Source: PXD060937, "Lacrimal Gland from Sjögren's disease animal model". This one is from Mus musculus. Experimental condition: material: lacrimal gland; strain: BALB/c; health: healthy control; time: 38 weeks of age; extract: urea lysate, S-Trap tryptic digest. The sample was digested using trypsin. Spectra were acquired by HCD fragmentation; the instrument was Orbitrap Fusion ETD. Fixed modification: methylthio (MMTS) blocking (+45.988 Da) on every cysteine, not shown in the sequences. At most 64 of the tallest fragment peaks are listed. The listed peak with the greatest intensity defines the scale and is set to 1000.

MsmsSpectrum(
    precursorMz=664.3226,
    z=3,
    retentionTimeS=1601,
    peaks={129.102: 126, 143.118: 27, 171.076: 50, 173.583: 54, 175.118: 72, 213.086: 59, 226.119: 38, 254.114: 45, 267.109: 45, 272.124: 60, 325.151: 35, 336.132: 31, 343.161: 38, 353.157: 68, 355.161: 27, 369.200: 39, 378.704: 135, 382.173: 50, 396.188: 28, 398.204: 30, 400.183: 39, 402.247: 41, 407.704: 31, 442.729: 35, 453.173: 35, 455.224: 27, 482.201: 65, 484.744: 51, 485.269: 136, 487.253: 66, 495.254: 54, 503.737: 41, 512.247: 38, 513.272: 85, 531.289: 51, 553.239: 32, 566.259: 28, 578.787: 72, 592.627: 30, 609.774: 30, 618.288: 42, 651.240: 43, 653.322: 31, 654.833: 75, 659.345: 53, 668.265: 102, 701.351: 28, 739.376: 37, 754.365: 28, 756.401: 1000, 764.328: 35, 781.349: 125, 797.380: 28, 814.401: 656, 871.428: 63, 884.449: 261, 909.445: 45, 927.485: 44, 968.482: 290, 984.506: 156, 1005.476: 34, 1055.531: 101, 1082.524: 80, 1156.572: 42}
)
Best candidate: TNHEADLKNPDPQEVQR 0.99
Modifications: none | Calculated monoisotopic mass: 1989.9504 Da | Precursor error: -2.2 ppm | Explained intensity: 54% | Backbone bonds with an ion: 14 of 16 | Measured neutral mass: 1989.946 Da | Residues the ladder does not order: T1-N2, V15-Q16
Peak assignments:
mz,ion
175.118,y1+
213.086,int. PD
226.119,int. PQ
267.109,int. HE
336.132,b3-NH3+
353.157,b3+
355.161,int. PQE
378.704,y6++
382.173,b7-H2O++
402.247,y3+
453.173,int. HEAD
455.224,b8++
482.201,b4+
484.744,y8++
503.737,b9-NH3++
512.247,b9++
531.289,y4+
553.239,b5+
592.627,y15+++
609.774,b11-NH3++
618.288,b11++
651.240,b6-NH3+
659.345,y5+
668.265,b6+
739.376,y6-NH3+
756.401,y6+
764.328,b7-NH3+
781.349,b7+
871.428,y7+
909.445,b8+
968.482,y8+
1005.476,b9-H2O+
1082.524,y9+